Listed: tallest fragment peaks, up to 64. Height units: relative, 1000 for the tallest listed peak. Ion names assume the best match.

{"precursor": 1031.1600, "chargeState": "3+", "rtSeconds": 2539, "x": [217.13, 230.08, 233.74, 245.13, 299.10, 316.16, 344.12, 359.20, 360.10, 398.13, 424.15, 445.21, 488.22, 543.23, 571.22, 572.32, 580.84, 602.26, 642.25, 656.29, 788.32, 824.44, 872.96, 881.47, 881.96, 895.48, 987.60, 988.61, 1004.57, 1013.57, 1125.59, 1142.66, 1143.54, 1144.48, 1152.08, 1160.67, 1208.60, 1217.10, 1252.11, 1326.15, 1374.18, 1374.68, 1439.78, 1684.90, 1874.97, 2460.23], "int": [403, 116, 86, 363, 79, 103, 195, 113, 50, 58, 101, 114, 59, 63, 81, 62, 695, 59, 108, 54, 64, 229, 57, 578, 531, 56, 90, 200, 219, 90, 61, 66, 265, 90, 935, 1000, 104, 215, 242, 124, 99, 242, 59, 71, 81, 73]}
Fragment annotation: {"359.20": "y3", "1160.67": "y10", "580.84": "y10++", "824.44": "y14++", "881.47": "y15++", "1152.08": "y20++", "1252.11": "y22++", "1374.18": "y24++", "230.08": "b3", "344.12": "b4", "788.32": "b8", "245.13": "y2-NH3", "1142.66": "y10-H2O", "572.32": "y10-NH3++", "872.96": "y15-NH3++", "424.15": "b5-NH3", "571.22": "b6-NH3", "642.25": "b7-NH3", "316.16": "internal PFA", "445.21": "internal PFAE", "488.22": "internal PFQD", "1374.68": "y24++ isotope"}
Proposed sequence: DGGNPFAEPSELDNPFQDPAVIQHRPSR with an M+1 precursor
Confidence in the match: probable
Monoisotopic mass: 3089.4591 Da; Protein match: Secretory carrier-associated membrane protein 3 (SCAMP3, O14828); Protein positions: 6-33; Precursor neutral mass: 3090.458 Da (M+1 peak); Residues whose order the peaks leave open: D1-G3, P5-F6, A7-E8, P9-D13, P15-D18, P19-R25, P26-R28

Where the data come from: The sample analysed here came from Homo sapiens. The sample: material: lung tissue; clinical group: lung squamous cell carcinoma tumor; method: label-free LC-MS/MS, Q Exactive, basic reversed-phase fractionation; fraction: bRPLC fraction 04. Enzymatic digestion was performed using trypsin. The peptide ions were fragmented by HCD.